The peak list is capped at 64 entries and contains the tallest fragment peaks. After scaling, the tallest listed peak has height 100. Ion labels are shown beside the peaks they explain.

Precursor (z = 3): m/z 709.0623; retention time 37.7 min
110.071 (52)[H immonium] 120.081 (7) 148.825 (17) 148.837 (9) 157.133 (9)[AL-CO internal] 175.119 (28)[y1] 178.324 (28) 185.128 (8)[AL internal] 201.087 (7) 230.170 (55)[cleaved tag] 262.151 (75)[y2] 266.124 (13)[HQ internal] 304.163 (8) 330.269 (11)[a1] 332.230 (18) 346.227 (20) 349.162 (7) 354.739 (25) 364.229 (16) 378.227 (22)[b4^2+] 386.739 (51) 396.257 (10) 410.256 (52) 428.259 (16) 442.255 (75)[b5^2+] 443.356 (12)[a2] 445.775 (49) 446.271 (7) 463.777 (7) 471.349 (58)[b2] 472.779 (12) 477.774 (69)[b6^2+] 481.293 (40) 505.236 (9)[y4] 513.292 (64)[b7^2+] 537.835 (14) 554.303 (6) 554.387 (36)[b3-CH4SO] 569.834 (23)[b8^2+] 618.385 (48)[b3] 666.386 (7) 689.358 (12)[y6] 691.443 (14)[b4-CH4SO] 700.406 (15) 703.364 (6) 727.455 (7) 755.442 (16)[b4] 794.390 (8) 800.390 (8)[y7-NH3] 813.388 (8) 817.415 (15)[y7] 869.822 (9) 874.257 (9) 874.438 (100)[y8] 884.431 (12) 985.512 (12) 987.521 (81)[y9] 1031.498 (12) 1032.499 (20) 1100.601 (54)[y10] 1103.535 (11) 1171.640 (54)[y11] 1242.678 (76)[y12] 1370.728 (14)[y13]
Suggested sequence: (tmt)-KLM(ox)HQAALLGQALQDSR (90%); alternatively K(tmt)LM(ox)HQAALLGQALQDSR (10%)
Localization is not certain.
PTMs: a TMT 6/10/11-plex tag on the N-terminus and oxidation on M3 | Molecular formula: C88[13C]4H158N27[15N]O27S | Measured neutral mass: 2124.165 Da

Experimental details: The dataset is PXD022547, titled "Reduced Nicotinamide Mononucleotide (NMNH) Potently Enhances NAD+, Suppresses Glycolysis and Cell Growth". The sample was sourced from Homo sapiens. Experimental condition: material: cultured cells. Proteolytic enzyme: trypsin. The instrument was Orbitrap Fusion Lumos, and the fragmentation method was HCD.